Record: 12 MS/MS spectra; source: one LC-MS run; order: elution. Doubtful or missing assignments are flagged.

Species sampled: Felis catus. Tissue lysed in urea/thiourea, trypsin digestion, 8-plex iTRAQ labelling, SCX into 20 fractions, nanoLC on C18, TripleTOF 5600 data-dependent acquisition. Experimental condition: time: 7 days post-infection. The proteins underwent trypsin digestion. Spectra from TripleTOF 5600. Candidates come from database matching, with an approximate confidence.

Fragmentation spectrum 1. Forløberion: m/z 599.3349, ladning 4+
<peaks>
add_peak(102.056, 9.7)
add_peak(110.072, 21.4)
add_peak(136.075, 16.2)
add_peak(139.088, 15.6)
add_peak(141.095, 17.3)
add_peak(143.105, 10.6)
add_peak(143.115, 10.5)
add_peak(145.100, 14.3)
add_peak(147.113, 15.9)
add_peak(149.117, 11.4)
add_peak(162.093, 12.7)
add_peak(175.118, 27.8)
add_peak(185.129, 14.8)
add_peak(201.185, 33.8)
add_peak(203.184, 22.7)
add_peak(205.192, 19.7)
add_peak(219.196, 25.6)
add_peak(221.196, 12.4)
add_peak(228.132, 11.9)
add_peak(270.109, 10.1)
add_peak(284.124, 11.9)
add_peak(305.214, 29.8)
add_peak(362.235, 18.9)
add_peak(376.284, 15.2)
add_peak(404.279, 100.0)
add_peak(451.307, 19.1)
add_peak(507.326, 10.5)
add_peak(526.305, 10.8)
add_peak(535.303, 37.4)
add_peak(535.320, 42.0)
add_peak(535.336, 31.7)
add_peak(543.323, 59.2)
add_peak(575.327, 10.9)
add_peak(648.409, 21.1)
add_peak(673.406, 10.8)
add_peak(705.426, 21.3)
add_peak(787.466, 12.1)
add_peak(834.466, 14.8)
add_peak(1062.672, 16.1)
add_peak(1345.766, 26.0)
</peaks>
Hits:
1. [iTRAQ8plex]-VMLGETNPADSK[iTRAQ8plex]PGTIR: 99%
Molecular formula: C89[13C]14H176N28[15N]2O32S; Share of listed intensity explained: 46%; From protein: Nucleoside diphosphate kinase (NME2, A0ABI7Y4P9); Protein positions: 89-105
Annotation:
102.056 → Imm-E
175.118 → y1
284.124 → internal PAD
305.214 → cleaved tag
376.284 → a1
404.279 → b1
507.326 → a2
535.320 → b2
543.323 → y5
648.409 → b3
705.426 → b4
834.466 → b5
1345.766 → y10

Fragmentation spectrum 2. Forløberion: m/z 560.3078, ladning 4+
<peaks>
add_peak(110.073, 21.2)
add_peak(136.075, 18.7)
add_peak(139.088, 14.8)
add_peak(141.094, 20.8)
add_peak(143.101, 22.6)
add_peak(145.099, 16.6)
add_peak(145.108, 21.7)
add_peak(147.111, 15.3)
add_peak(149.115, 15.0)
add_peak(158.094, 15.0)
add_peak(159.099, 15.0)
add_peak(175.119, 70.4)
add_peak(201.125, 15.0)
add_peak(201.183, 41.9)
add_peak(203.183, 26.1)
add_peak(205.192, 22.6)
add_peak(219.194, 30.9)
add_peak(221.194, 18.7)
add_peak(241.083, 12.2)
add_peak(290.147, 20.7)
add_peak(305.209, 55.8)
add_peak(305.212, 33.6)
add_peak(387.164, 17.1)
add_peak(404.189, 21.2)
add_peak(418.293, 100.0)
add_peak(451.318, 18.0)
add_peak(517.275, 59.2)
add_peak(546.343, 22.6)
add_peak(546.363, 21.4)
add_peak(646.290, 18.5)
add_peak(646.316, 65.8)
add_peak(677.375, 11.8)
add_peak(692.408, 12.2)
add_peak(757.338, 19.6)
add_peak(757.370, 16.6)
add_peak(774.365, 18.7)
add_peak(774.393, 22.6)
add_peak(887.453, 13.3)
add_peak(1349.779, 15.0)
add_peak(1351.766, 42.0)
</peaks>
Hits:
1. [iTRAQ8plex]-LQEK[iTRAQ8plex]EDLQELNDR: 99%
Molecular formula: C81[13C]14H160N26[15N]2O33; Share of listed intensity explained: 50%; From protein: Lamin A/C (LMNA, A0ABI7X951); Protein positions: 29-41
Annotation:
158.094 → y1-NH3
175.119 → y1
290.147 → y2
305.212 → cleaved tag
387.164 → y3-NH3
404.189 → y3
418.293 → b1
517.275 → y4
546.363 → b2
646.316 → y5
677.375 → internal K[iTRAQ8plex]ED
757.338 → y6-NH3
774.365 → y6
887.453 → y7
1351.766 → b6

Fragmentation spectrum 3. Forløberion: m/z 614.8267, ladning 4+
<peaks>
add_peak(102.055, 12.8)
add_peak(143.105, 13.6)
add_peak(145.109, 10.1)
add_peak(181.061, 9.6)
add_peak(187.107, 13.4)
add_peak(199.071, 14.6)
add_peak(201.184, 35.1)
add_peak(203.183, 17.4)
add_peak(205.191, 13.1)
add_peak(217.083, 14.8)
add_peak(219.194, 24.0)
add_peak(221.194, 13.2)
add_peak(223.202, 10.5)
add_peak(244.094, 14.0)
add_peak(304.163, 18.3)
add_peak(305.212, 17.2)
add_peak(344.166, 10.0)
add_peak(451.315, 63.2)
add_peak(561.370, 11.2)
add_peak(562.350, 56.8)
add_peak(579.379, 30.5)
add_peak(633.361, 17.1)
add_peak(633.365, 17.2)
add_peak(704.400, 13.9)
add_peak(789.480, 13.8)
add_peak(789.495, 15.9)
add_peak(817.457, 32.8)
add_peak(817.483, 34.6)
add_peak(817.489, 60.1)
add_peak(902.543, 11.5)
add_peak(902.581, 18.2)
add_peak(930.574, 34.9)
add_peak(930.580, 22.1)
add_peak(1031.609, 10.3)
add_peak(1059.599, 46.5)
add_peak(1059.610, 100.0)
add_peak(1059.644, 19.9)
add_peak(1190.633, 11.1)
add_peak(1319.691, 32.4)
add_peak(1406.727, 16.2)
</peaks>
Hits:
1. [iTRAQ8plex]-RGDALIEMESEQDVQK[iTRAQ8plex]: 99%
Molecular formula: C89[13C]14H174N28[15N]2O36S; Share of listed intensity explained: 52%; From protein: G-rich RNA sequence binding factor 1 (GRSF1, A0ABI7X7B1); Protein positions: 320-335
Annotation:
102.055 → Imm-E
199.071 → internal ES-H2O
217.083 → internal ES
244.094 → internal QD
305.212 → cleaved tag
451.315 → y1
561.370 → y2-H2O
562.350 → y2-NH3
579.379 → y2
633.361 → b3
704.400 → b4
817.483 → b5
930.574 → b6
1031.609 → a7
1059.610 → b7
1319.691 → b9
1406.727 → b10

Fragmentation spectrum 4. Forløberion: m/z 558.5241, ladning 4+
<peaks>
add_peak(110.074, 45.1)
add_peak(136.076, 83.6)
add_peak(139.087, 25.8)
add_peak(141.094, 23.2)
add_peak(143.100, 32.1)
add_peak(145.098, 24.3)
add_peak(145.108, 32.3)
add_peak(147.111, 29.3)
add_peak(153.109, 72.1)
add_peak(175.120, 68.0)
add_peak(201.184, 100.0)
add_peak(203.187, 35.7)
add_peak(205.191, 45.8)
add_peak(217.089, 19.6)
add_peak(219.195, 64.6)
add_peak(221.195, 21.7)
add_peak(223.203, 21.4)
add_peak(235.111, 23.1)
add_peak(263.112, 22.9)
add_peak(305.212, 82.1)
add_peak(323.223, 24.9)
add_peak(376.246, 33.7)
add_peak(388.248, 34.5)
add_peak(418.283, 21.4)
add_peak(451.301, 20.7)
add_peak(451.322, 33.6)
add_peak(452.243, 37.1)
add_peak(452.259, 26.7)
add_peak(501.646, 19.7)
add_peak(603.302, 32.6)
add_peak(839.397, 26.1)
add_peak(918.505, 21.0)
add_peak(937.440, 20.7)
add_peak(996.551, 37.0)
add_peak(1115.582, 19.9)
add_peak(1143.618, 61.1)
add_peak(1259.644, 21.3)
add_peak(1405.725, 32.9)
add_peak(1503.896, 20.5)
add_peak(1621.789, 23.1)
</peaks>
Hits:
1. [iTRAQ8plex]-M[Oxidation]TGSEFDFEEMK[iTRAQ8plex]R: 99%
Molecular formula: C82[13C]14H151N23[15N]2O31S2; Share of listed intensity explained: 21%; From protein: Rab GDP dissociation inhibitor (GDI2, A0ABI7Y7N5); Protein positions: 424-436
Annotation:
175.120 → y1
305.212 → cleaved tag
996.551 → y5
1143.618 → y6
1405.725 → y8
1621.789 → y10

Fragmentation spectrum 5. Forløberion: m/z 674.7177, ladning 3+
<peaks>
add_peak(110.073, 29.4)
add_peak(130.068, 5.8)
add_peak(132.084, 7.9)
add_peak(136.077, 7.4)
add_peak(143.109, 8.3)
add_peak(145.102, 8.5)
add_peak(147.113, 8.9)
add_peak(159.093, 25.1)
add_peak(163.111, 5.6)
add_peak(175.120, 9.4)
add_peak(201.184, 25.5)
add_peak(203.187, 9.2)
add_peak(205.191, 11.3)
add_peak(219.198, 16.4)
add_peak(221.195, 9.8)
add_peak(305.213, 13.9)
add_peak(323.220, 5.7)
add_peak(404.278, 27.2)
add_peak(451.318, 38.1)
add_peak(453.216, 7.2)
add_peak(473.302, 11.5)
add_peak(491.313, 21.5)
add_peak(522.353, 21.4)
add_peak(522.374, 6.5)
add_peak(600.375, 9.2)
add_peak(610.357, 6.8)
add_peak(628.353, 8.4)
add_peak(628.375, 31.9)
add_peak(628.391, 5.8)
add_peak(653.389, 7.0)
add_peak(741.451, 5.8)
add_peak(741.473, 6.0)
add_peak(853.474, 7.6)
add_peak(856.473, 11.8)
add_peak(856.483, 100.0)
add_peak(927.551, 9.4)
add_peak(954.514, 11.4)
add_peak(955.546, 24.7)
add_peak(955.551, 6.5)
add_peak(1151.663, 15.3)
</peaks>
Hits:
1. [iTRAQ8plex]-VSHIDVITAEMAK[iTRAQ8plex]: 99%
Molecular formula: C75[13C]14H152N22[15N]2O26S; Share of listed intensity explained: 61%; From protein: Structural maintenance of chromosomes protein (SMC3, A0ABI7W0R9); Protein positions: 1195-1207
Annotation:
110.073 → Imm-H
305.213 → cleaved tag
404.278 → b1
451.318 → y1
473.302 → b2-H2O
491.313 → b2
522.353 → y2
600.375 → a3
610.357 → b3-H2O
628.375 → b3
653.389 → y3
741.451 → b4
853.474 → y5
856.483 → b5
927.551 → a6
954.514 → y6
955.551 → b6
1151.663 → b8-H2O

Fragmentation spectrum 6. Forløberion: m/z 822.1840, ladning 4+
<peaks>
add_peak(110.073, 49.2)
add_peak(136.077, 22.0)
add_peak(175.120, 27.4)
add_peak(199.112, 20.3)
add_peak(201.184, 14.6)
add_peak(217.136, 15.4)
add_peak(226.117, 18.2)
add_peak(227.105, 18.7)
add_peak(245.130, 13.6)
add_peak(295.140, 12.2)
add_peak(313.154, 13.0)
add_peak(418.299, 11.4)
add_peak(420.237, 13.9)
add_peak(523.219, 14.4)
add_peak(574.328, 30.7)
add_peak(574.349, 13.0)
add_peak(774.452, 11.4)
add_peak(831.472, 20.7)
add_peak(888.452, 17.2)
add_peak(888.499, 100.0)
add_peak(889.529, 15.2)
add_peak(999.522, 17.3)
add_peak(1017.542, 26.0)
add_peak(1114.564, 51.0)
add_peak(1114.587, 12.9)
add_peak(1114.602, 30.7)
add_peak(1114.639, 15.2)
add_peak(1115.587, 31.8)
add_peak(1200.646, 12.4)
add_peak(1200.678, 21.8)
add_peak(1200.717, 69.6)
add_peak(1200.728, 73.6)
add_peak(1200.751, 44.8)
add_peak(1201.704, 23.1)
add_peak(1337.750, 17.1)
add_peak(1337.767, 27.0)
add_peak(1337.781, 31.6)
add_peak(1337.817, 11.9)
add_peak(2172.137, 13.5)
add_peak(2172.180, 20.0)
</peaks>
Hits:
1. [iTRAQ8plex]-IRPLTSLDHPQSPFYDPEGGSITQVAR: 90%
Molecular formula: C139[13C]7H229N40[15N]O45; Share of listed intensity explained: 54%; From protein: Spondin-1 (SPON1, A0ABI7XIF1); Protein positions: 376-402
Annotation:
110.073 → Imm-H
136.077 → Imm-Y
175.120 → y1
217.136 → internal PF-CO
226.117 → internal PQ
227.105 → internal PE
245.130 → internal PF
295.140 → internal PQS-H2O
313.154 → internal PQS
418.299 → b1
523.219 → internal PFYD
574.328 → y5
774.452 → y7
831.472 → y8
888.499 → y9
999.522 → y10-H2O
1017.542 → y10
1114.587 → y11
1200.728 → b8
1337.781 → b9
2172.137 → b16

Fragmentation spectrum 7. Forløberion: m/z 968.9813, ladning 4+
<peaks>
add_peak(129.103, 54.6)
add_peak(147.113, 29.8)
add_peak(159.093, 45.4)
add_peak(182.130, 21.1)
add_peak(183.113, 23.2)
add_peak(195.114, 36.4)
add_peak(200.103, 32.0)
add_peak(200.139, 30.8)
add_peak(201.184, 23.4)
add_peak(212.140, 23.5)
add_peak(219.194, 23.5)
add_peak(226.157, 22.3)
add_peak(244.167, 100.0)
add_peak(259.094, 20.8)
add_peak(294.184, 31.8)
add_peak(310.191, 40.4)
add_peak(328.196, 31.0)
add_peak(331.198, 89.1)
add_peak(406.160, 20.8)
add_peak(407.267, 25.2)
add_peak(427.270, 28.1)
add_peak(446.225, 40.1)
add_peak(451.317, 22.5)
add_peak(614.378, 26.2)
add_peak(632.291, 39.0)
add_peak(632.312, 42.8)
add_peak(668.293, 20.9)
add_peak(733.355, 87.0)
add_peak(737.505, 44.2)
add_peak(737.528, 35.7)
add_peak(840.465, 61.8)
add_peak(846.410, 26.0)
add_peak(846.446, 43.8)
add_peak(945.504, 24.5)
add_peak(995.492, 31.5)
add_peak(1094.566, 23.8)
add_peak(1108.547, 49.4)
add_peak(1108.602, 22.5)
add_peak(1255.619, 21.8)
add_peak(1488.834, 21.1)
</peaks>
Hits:
1. [iTRAQ8plex]-K[iTRAQ8plex]PEDWDEEMDGEWEPPVIQNPEYK[iTRAQ8plex]: 60%
Annotation:
159.093 → Imm-W
451.317 → y1
614.378 → y2
737.505 → b1
840.465 → y4
995.492 → y14++
1488.834 → y10

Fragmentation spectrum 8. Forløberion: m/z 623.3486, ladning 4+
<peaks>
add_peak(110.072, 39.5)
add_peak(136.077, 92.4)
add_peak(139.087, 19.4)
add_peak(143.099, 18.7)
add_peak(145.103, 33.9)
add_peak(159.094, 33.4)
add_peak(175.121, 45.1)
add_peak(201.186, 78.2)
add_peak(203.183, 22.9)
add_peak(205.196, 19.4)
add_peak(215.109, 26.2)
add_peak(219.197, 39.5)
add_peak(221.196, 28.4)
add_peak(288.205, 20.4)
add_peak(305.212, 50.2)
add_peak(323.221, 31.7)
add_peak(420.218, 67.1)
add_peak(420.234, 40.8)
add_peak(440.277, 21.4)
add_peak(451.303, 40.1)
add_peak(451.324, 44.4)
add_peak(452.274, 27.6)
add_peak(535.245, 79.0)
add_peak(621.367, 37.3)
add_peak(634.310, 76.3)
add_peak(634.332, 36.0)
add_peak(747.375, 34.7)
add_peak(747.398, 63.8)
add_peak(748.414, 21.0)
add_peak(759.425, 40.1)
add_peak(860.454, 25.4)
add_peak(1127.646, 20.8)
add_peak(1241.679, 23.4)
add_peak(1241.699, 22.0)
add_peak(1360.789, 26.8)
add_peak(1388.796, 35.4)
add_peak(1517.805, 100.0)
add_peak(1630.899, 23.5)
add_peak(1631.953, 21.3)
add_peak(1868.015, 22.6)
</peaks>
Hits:
1. [iTRAQ8plex]-FK[iTRAQ8plex]NENFEIIIVDTSGR: 99%
Molecular formula: C98[13C]14H180N28[15N]2O33; Share of listed intensity explained: 44%; From protein: Signal recognition particle 54 kDa protein (SRP54, A0ABI7X0U8); Protein positions: 201-216
Annotation:
175.121 → y1
305.212 → cleaved tag
420.218 → y4
452.274 → b1
535.245 → y5
621.367 → b5++
634.310 → y6
747.398 → y7
759.425 → b7++
1127.646 → b4
1241.699 → b5
1388.796 → b6
1517.805 → b7
1630.899 → b8

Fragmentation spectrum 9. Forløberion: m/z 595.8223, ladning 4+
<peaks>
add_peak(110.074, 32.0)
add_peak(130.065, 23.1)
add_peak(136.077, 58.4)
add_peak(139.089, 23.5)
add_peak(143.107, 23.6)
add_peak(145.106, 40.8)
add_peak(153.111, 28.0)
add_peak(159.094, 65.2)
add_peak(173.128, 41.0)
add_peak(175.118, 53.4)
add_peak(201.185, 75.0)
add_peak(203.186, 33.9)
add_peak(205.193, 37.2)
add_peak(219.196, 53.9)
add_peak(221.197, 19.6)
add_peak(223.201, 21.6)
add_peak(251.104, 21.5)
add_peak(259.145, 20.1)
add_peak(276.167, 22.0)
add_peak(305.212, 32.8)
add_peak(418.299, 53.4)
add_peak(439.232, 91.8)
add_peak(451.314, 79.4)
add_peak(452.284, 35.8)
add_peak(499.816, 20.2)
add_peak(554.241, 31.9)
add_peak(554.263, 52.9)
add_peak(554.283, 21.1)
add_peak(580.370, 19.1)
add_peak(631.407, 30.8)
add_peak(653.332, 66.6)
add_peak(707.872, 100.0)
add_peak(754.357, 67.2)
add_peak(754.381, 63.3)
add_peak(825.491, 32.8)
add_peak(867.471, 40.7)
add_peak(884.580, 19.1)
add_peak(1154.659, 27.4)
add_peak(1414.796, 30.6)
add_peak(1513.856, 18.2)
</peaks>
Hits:
1. [iTRAQ8plex]-FK[iTRAQ8plex]NWDDVLTVDYTR: 99%
Molecular formula: C95[13C]14H166N26[15N]2O31; Share of listed intensity explained: 46%; From protein: FLII actin remodeling protein (FLII, A0ABI8AFV7); Protein positions: 810-823
Annotation:
136.077 → Imm-Y
159.094 → Imm-W
175.118 → y1
259.145 → y2-NH3
276.167 → y2
305.212 → cleaved tag
439.232 → y3
452.284 → b1
499.816 → b3++
554.263 → y4
653.332 → y5
707.872 → b6++
754.381 → y6
867.471 → y7
884.580 → b2

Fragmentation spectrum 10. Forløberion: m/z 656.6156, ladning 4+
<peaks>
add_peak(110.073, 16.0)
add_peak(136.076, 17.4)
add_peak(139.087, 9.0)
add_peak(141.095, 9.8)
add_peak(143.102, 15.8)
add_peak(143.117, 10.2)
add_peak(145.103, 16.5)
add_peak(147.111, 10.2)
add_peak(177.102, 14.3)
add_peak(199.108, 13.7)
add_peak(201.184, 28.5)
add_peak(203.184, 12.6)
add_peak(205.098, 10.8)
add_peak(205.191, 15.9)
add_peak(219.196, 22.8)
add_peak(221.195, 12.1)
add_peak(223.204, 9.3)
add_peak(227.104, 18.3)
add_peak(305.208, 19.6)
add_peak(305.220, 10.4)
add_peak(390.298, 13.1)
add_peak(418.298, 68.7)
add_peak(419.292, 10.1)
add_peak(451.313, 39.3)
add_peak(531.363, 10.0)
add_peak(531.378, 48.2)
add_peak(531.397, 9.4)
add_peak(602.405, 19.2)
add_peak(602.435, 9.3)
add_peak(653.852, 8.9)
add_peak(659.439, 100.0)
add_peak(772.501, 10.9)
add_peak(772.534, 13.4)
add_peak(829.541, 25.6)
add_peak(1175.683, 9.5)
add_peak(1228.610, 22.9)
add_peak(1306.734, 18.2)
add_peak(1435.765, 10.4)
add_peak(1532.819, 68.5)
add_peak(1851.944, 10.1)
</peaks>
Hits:
1. [iTRAQ8plex]-ILAGLGFDPEMQNRPTQK[iTRAQ8plex]: 99%
Molecular formula: C102[13C]14H191N31[15N]2O33S; Share of listed intensity explained: 60%; From protein: ABC transporter domain-containing protein (ABCF1, A0ABI7ZVV5); Protein positions: 431-448
Annotation:
177.102 → internal GF-CO
199.108 → internal PT
205.098 → internal GF
227.104 → internal PE
390.298 → a1
418.298 → b1
451.313 → y1
531.378 → b2
653.852 → y8++
659.439 → b4
772.534 → b5
829.541 → b6
1175.683 → y7
1306.734 → y8
1435.765 → y9
1532.819 → y10
1851.944 → y13

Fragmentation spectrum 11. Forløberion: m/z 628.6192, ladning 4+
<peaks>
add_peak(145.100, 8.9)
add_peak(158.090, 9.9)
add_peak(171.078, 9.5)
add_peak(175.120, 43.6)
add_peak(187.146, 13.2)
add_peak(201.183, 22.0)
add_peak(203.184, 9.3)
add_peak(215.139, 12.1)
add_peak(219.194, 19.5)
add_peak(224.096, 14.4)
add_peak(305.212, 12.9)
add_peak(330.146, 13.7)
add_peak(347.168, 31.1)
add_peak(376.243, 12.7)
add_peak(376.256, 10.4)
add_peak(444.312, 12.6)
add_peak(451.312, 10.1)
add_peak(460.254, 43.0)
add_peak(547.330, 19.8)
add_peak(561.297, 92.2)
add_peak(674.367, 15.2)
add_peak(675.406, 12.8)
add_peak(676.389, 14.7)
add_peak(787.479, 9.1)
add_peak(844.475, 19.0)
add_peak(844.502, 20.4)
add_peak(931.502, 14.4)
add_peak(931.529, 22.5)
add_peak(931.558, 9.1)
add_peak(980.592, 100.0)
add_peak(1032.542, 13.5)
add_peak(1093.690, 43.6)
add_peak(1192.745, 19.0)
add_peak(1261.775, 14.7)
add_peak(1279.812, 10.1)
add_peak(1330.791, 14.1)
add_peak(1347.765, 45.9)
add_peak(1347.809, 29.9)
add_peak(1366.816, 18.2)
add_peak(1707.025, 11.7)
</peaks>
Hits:
1. [iTRAQ8plex]-AGK[iTRAQ8plex]DLVSSLTSGLLTIGDR: 99%
Molecular formula: C95[13C]14H191N29[15N]2O35; Share of listed intensity explained: 64%; From protein: ATP-citrate synthase (ACLY, A0ABI8A244); Protein positions: 930-948
Annotation:
158.090 → y1-NH3
175.120 → y1
187.146 → internal LT-CO
215.139 → internal LT
305.212 → cleaved tag
330.146 → y3-NH3
347.168 → y3
376.256 → b1
460.254 → y4
561.297 → y5
675.406 → b8-NH3++
787.479 → y7
844.502 → y8
931.529 → y9
980.592 → b4
1093.690 → b5
1192.745 → b6
1261.775 → b7-H2O
1279.812 → b7
1366.816 → b8
1707.025 → b12-H2O

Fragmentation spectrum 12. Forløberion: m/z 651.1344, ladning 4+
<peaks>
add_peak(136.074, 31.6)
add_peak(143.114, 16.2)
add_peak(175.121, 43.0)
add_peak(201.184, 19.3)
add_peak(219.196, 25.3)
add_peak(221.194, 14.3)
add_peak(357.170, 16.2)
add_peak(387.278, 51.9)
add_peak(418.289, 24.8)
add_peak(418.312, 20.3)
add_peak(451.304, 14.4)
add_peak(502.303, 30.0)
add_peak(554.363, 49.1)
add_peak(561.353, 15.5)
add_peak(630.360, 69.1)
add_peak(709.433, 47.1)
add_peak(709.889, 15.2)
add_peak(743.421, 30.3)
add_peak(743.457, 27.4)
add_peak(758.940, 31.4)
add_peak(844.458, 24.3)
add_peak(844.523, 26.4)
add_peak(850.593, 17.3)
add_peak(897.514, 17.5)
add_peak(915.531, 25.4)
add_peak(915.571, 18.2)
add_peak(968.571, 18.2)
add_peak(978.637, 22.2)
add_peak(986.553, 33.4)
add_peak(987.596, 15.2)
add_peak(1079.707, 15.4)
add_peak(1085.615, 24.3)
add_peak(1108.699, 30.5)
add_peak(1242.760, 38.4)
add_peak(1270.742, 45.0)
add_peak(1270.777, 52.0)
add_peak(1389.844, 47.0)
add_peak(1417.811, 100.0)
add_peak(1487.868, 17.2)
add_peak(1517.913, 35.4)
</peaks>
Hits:
1. [iTRAQ8plex]-LK[iTRAQ8plex]QEYFVVAATLQDVIR: 99%
Molecular formula: C106[13C]14H197N29[15N]2O32; Share of listed intensity explained: 63%; From protein: Alpha-1,4 glucan phosphorylase (PYGL, A0ABI7WQR6); Protein positions: 294-310
Annotation:
136.074 → Imm-Y
175.121 → y1
387.278 → y3
418.289 → b1
502.303 → y4
554.363 → b4++
630.360 → y5
709.433 → b6++
743.457 → y6
758.940 → b7++
850.593 → b2
897.514 → y8-H2O
915.531 → y8
968.571 → y9-H2O
978.637 → b3
986.553 → y9
1085.615 → y10
1270.777 → b5
1389.844 → a6
1417.811 → b6